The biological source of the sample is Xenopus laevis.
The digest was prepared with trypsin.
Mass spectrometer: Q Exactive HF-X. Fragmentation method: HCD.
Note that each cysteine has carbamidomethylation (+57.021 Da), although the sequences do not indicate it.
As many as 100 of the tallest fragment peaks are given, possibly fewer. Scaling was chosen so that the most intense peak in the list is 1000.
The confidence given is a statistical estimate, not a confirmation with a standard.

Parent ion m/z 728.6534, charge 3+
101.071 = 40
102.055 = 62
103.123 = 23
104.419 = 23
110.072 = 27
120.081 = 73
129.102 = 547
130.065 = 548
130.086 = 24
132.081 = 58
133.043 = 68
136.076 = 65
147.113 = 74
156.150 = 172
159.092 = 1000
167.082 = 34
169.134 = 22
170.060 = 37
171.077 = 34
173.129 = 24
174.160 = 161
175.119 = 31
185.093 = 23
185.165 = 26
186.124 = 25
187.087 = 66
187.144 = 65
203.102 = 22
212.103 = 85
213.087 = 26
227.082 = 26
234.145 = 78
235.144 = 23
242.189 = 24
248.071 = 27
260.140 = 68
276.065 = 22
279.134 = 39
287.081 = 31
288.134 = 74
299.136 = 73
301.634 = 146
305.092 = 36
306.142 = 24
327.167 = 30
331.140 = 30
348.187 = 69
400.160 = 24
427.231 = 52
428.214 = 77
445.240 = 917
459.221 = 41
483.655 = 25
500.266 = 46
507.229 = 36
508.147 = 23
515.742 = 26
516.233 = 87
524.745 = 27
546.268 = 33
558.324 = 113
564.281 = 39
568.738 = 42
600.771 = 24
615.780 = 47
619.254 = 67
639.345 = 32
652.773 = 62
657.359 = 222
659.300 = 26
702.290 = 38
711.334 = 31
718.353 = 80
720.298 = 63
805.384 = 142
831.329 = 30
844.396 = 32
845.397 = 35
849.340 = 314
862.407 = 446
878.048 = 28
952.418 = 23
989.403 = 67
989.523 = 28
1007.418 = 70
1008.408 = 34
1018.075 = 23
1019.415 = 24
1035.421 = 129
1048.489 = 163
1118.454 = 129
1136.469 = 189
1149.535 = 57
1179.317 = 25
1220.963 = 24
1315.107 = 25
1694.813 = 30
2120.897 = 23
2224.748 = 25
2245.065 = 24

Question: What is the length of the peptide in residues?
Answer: The peptide is 19 residues long.

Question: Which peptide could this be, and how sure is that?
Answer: KGASDCTEWTWGSCIPNSK 0.99

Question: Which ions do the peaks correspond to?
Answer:
immonium E: 102.055
b3-H2O++: 120.081
y1-H2O: 129.102
y1-NH3: 130.086
immonium C(cam): 133.043
y1: 147.113
immonium W: 159.092
b2: 186.124
internal PN: 212.103
y2: 234.145
internal SC: 248.071
internal WT-CO: 260.140
internal DC: 276.065
internal GSC-H2O: 287.081
internal WT: 288.134
internal PNS: 299.136
internal GSC: 305.092
b4-NH3: 327.167
internal WGS: 331.140
y3: 348.187
y4-H2O: 427.231
y4-NH3: 428.214
y4: 445.240
b5: 459.221
y9-H2O++: 515.742
y9-NH3++: 516.233
y9++: 524.745
y5: 558.324
b10++: 568.738
b6: 619.254
b11-H2O++: 652.773
y11-H2O++: 659.300
b7-H2O: 702.290
y6: 718.353
b7: 720.298
y7: 805.384
b8-H2O: 831.329
y8-H2O: 844.396
b8: 849.340
y8: 862.407
a9: 1007.418
b18++: 1019.415
b9: 1035.421
y9: 1048.489
b10-H2O: 1118.454
b10: 1136.469
y10: 1149.535